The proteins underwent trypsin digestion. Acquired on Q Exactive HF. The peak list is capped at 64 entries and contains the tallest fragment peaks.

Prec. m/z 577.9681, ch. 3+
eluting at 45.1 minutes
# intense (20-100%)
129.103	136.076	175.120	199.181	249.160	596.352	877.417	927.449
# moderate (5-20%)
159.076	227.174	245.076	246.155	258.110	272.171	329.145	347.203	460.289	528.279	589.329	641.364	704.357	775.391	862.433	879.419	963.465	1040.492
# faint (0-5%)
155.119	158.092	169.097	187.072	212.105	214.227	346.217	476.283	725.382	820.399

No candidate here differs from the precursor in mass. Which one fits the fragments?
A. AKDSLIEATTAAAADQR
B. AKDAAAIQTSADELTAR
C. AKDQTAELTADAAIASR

B, i.e. AKDAAAIQTSADELTAR. Matches (b and y ions) = 1 for A, 11 for B and 1 for C.

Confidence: confident, 99%
Fragment annotation: 158.092 [y1-NH3], 175.120 [y1], 246.155 [y2], 258.110 [internal DAA], 329.145 [internal DAAA], 347.203 [y3], 460.289 [y4], 528.279 [b6], 589.329 [y5], 641.364 [b7], 704.357 [y6], 775.391 [y7], 862.433 [y8], 963.465 [y9]